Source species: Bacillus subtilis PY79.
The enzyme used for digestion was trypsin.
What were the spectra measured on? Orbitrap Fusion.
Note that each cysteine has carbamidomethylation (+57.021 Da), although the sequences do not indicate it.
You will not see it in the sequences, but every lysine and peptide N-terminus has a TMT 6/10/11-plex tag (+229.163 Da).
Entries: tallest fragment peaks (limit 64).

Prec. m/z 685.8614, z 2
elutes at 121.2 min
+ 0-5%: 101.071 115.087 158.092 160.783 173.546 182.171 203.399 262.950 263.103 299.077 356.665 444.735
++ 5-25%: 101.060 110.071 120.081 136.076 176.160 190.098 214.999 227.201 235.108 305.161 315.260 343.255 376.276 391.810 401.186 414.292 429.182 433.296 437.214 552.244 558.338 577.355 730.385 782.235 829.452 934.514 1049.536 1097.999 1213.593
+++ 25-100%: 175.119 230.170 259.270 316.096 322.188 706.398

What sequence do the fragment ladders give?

At charge 2+, a precursor m/z of 685.8614 gives a neutral mass of 1369.708 Da.

y series | from C-terminus | start H2O + H+ (19.018):
y1 175.119: +156.101 = R
y2 322.188: +147.069 = F
y3 437.214: +115.026 = D
y4 552.244: +115.030 = maybe D
Between the last y ion and the whole peptide (MH+): 818.47 = a gap of unknown composition

b ladder, starting at 1.007 for a proton, read from the N-terminus:
b1 343.255: +342.248 = L/I with the terminal +229.16
b2 414.292: +71.037 = A
b3 577.355: +163.063 = Y
b4 706.398: +129.043 = E
b6 934.514: +228.116 = a mass that would fit D + L/I, or E + V
b7 1049.536: +115.022 = D
MH+ minus water minus the last b ion: 303.17 = a mass that would fit F + R

Given the precursor mass, the b ion at 706.398 and the y ion at 552.244 break bonds that are 113.08 apart: L/I

Partial sequence: LAYEL{115.030}DFR. L = Leu or Ile.

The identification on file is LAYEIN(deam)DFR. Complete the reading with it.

N(deam) weighs 115.027, for the gap of 115.030.
Peptide mass: 1369.708 Da (calculated).

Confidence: 99%
What each peak is:
y1	175.119
y2	322.188
y3	437.214
y4	552.244
b1	343.255
b2	414.292
b3	577.355
b4	706.398
b6	934.514
b7	1049.536
y1-NH3	158.092
y2-NH3	305.161
a1	315.260
internal-AY	235.108
internal-DF	263.103
immonium F	120.081
immonium Y	136.076
intact tag	230.170